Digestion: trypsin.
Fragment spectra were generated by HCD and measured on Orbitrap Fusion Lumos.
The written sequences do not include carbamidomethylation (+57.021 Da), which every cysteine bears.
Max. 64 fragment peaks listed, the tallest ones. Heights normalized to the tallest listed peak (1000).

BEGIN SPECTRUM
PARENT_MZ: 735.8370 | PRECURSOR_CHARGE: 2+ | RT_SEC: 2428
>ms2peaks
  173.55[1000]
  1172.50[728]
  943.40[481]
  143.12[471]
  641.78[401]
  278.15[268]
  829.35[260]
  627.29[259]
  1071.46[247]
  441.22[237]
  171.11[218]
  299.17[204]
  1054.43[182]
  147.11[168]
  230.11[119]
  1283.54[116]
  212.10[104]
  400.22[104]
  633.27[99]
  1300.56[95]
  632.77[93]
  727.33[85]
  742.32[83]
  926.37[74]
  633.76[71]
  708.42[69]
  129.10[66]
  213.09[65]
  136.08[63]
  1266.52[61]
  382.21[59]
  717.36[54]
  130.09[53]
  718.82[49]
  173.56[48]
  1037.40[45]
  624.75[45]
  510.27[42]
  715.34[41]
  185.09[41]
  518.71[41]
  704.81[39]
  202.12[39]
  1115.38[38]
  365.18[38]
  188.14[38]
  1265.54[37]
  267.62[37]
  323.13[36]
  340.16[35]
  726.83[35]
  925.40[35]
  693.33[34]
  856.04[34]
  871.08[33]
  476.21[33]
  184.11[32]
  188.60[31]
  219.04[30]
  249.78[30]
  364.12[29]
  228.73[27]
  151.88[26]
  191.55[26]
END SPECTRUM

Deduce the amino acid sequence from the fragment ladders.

Converting the precursor at m/z 735.8370 (2+) to neutral mass gives 1469.659 Da.

y-ion ladder, read starting at the C-terminus, from H2O plus a proton (19.018):
y1 147.11: +128.09 = K
y2 278.15: +131.04 = M
y3 441.22: +163.07 = Y
y4 627.29: +186.07 = W
y5 742.32: +115.03 = D
y6 829.35: +87.03 = S
y7 943.40: +114.05 = N
y8 1071.46: +128.06 = Q
y9 1172.50: +101.04 = T
y10 1300.56: +128.06 = Q
From the final y ion to the whole peptide (MH+): 170.11 = a gap that fits A + V, or G + L/I (order open)

b ions, from the N-terminus, starting at a proton (1.007):
b2 171.11: +170.10 = a gap that fits A + V, or G + L/I (order open)
b3 299.17: +128.06 = Q
b4 400.22: +101.05 = T

Together the steps give {170.10}QTQNSDWYMK, with each open stretch written as its mass.

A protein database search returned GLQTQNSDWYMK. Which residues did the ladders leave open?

170.10: GL, 170.106 by calculation
Peptide mass: 1469.661 Da (calculated).

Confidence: 99%
Peak labels: y1-H2O at 129.10 | y1-NH3 at 130.09 | imm Y at 136.08 | a2 at 143.12 | y1 at 147.11 | b2 at 171.11 | int QT-CO at 202.12 | int QT-H2O at 212.10 | int QT at 230.11 | y2 at 278.15 | b3 at 299.17 | b4-H2O at 382.21 | b4 at 400.22 | y3 at 441.22 | b5-H2O at 510.27 | y4 at 627.29 | y10-H2O^2+ at 641.78 | prec-H2O^2+ at 726.83 | y5 at 742.32 | y6 at 829.35 | y7-NH3 at 926.37 | y7 at 943.40 | y8-NH3 at 1054.43 | y8 at 1071.46 | y9 at 1172.50 | y10-NH3 at 1283.54 | y10 at 1300.56